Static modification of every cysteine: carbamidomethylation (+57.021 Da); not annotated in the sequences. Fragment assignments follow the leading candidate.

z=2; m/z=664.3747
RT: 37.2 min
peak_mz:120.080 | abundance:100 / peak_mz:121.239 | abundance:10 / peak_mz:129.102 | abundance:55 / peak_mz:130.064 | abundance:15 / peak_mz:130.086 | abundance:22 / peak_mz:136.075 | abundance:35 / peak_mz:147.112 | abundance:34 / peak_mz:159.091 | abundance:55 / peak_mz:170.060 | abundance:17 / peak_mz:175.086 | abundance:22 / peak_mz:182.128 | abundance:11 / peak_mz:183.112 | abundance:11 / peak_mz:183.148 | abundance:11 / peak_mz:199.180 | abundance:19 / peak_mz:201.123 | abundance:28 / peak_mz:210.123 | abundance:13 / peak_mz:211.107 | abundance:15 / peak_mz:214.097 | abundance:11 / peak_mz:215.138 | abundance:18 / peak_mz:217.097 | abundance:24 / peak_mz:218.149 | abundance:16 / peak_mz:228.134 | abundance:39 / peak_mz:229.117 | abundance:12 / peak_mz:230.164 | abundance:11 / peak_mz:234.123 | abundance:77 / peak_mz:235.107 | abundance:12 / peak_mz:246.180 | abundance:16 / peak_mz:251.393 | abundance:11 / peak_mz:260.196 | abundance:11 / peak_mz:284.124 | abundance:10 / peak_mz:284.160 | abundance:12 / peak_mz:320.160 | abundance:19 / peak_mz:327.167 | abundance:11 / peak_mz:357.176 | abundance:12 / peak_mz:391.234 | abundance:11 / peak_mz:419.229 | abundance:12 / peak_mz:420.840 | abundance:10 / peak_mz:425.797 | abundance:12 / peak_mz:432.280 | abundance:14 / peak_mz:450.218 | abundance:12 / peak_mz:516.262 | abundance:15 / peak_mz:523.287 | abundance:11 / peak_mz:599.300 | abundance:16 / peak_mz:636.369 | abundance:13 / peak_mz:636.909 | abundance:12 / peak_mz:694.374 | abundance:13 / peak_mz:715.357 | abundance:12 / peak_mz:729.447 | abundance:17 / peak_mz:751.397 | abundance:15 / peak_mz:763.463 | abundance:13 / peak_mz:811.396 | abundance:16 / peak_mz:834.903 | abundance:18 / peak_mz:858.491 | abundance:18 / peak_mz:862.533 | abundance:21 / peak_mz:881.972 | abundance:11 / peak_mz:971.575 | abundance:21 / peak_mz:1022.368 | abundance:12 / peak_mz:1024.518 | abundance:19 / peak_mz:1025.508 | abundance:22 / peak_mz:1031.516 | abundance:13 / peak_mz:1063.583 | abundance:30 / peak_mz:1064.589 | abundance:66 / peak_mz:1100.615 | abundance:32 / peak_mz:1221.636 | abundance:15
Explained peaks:
147.112: y1 +K
260.196: y2 +L
729.447: y7
858.491: y8 +E
971.575: y9 +L
1100.615: y10 +E
228.134: b2 +(ac)-GK
357.176: b3 +E
599.300: b5 +LE
129.102: y1-H2O
130.086: y1-NH3
210.123: b2-H2O
211.107: b2-NH3
Peptide call: (ac)-GKELEAGDLILK [strong, 85%]
Chemical formula: C59H102N14O20
Calculated monoisotopic mass: 1326.7395 Da
Precursor mass error: -3.5 ppm
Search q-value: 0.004
Observed mass: 1326.735 Da
Stretches of unproven order: G1-K2, A6-I10

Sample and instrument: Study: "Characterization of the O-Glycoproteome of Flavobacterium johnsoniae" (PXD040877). This sample is of Flavobacterium johnsoniae UW101 origin. Proteins were digested with trypsin. Data were collected on Orbitrap Fusion Lumos.